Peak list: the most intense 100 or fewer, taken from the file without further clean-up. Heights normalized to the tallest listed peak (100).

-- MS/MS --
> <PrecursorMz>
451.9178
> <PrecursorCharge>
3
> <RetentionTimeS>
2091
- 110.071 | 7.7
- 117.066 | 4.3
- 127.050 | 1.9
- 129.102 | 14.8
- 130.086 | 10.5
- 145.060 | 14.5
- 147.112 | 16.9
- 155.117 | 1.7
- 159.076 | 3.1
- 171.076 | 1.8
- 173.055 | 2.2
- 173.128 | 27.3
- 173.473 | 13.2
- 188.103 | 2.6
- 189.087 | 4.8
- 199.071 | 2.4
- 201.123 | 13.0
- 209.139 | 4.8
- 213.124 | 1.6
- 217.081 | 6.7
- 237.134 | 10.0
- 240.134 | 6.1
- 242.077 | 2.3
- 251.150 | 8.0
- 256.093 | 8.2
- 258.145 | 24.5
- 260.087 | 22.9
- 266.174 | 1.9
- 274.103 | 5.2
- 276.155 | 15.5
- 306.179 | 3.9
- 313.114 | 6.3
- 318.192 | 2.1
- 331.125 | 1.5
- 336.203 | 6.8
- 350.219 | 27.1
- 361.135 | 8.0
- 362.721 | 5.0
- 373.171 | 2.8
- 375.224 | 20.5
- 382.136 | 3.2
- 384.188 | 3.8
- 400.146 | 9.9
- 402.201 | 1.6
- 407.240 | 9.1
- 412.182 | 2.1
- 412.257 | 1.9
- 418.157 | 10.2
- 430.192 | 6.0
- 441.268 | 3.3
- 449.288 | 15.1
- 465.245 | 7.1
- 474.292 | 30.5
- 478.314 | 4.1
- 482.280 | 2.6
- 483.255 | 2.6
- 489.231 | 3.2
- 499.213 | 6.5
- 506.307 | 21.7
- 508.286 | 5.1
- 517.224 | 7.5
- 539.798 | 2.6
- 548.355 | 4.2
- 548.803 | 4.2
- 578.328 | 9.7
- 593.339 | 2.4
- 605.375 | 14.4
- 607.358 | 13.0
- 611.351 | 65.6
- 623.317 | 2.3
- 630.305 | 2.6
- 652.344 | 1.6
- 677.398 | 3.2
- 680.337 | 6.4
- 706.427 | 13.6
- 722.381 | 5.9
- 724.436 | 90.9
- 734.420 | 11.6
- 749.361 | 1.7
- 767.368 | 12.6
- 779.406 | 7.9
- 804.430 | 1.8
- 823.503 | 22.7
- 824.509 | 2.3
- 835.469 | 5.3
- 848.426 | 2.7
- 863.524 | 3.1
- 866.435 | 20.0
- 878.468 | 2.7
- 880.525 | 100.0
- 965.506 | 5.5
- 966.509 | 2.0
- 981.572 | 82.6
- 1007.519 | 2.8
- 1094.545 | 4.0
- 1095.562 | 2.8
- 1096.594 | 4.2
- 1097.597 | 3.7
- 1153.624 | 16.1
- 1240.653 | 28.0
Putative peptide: ISGDTGVIHVVEK
P(correct): 99%
Modified residues: none; Theoretical neutral mass: 1352.7300 Da; Precursor mass error: +1.2 ppm; Source protein: Nicastrin (NCSTN, Q92542); Position in protein: 66-78; Precursor neutral mass: 1352.732 Da
Annotated peaks:
110.071  Imm-H
117.066  internal SG-28
127.050  internal SG-18
129.102  y1-18
130.086  y1-17
145.060  internal SG
147.112  y1
159.076  internal TG
173.055  internal GD
173.128  a2
189.087  internal DT-28
199.071  internal DT-18
201.123  b2
209.139  internal HV-28
217.081  internal DT
237.134  internal HV
240.134  b3-18
242.077  internal SGD-18
251.150  internal IH
256.093  internal GDT-18
258.145  b3
260.087  internal SGD
274.103  internal GDT
276.155  y2
306.179  y5^2+
331.125  internal GDTG
336.203  internal HVV
350.219  internal VIH
361.135  internal SGDT
362.721  y6^2+
373.171  b4
375.224  y3
407.240  internal GVIH
412.257  y7^2+
449.288  internal VIHV
465.245  internal HVVE
474.292  y4
482.280  y9-18^2+
539.798  b11^2+
548.803  y10^2+
593.339  y5-18
611.351  y5
630.305  b7
706.427  y6-18
724.436  y6
823.503  y7
824.509  y7 isotope
880.525  y8
981.572  y9
1096.594  y10
1097.597  y10 isotope
1153.624  y11
1240.653  y12

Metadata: Species sampled: Homo sapiens. Experimental condition: material: B lymphoblastoid cells (EBV-transformed), HLA-DQ8 immunopurified peptides; extract: anti-HLA-DQ immunoaffinity, acid elution. There was no protease digestion in this experiment. Data were collected on Orbitrap Fusion.